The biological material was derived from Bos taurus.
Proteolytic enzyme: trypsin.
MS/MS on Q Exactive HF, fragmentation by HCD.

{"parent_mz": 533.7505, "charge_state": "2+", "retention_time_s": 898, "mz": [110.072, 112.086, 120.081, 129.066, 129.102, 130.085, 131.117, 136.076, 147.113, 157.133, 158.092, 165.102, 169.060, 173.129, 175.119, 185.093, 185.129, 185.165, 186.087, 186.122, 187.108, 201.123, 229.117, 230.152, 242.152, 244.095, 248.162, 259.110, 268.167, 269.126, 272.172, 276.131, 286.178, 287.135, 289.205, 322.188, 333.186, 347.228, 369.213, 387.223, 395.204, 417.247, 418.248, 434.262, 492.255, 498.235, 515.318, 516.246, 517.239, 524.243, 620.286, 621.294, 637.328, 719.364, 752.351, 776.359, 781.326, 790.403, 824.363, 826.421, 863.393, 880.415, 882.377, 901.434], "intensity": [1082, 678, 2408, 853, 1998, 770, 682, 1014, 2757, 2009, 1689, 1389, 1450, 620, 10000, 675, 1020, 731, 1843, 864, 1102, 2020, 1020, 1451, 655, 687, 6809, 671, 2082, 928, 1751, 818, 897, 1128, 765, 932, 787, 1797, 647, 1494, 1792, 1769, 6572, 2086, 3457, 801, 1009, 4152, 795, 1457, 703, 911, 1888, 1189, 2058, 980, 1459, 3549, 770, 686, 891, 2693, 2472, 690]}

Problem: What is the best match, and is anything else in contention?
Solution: ALTC[+57.0215]EPGYR [very high]

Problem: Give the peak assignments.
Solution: 112.086 (R-NH3 immonium), 136.076 (Y immonium), 157.133 (a2+), 158.092 (y1-NH3+), 175.119 (y1+), 185.129 (b2+), 268.167 (b3-H2O+), 286.178 (b3+), 395.204 (y3+), 492.255 (y4+), 498.235 (y8++), 621.294 (y5+), 781.326 (y6+), 882.377 (y7+)

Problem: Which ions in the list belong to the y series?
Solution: y1, y3, y4, y5, y6, y7 and y8.

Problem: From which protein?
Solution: Fibulin-2 (FBLN2, E1BEB4), residues 771 to 779.

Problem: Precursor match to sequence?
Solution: The expected m/z is 533.7529, making the error -4.6 ppm.

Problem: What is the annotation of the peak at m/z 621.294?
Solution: m/z 621.294 is y5+: the last 5 residues (EPGYR), charge 1+.